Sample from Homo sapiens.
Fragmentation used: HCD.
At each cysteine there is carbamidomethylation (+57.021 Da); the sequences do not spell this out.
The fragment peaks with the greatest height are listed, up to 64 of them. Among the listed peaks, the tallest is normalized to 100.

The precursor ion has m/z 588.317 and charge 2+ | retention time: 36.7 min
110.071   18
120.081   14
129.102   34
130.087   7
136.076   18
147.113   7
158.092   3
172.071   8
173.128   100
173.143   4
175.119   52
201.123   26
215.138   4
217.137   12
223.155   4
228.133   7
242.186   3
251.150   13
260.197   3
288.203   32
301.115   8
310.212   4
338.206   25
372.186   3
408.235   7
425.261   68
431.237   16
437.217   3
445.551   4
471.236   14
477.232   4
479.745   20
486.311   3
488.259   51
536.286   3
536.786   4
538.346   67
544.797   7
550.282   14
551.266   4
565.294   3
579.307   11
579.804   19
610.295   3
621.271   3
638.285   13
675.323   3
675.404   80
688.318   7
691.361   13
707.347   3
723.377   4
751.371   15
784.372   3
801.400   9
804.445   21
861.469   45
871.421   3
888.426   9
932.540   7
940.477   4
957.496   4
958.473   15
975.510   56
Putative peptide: SLNGEHLHIR 0.99
Molecular formula: C50H82N18O15
Monoisotopic mass: 1174.6207 Da
Matched intensity: 78%
Protein match: Mitogen-activated protein kinase kinase kinase 14 (MAP3K14, Q99558)
Location: 867-876
Species: Homo sapiens
Order not shown by the fragments: none
Matched peaks:
110.071	Imm-H
158.092	y1-NH3
172.071	internal NG
173.128	a2
175.119	y1
201.123	b2
223.155	internal HL-CO
228.133	internal LN
251.150	internal HL
288.203	y2
301.115	internal NGE
338.206	y5(2+)
372.186	b4
408.235	y3-NH3
425.261	y3
431.237	y7(2+)
437.217	internal GEHL
479.745	y8-NH3(2+)
488.259	y8(2+)
536.286	y9-NH3(2+)
536.786	y9-NH3(2+)+i
538.346	y4
544.797	y9(2+)
579.307	precursor-H2O(2+)
579.804	precursor-NH3(2+)
610.295	a6
638.285	b6
675.404	y5
723.377	a7
751.371	b7
804.445	y6
861.469	y7
888.426	b8
957.496	y8-H2O
975.510	y8